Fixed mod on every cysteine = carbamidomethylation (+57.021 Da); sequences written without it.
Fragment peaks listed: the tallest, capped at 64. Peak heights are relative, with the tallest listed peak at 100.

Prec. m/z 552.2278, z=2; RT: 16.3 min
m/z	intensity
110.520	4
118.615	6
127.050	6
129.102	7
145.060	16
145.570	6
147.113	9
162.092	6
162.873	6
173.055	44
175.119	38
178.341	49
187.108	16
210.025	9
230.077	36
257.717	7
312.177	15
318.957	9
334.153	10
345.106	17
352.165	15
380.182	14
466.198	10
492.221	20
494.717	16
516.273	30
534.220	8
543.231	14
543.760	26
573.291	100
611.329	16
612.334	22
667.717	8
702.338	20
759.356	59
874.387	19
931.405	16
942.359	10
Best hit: DGGDGEGGFHR
Confidence in the match: 99%
Monoisotopic mass: 1102.4428 Da | Mass error: -1.6 ppm | Backbone bonds with an ion: 9 of 10 | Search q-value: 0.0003 | Precursor neutral mass: 1102.441 Da | Residues the ladder does not order: G8-F9
Fragment matches: 175.12 y1, 312.18 y2, 516.27 y4, 573.29 y5, 702.34 y6, 759.36 y7, 380.18 y7²⁺, 874.39 y8, 931.41 y9, 466.20 y9²⁺, 494.72 y10²⁺, 173.06 b2, 230.08 b3, 345.11 b4, 145.06 a2, 543.23 parent-H2O²⁺

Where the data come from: Sample from Arabidopsis thaliana. Sample details: treatment: anti-FLAG immunoprecipitation. The proteins underwent trypsin digestion. Run on Orbitrap Fusion Lumos, fragmented with HCD.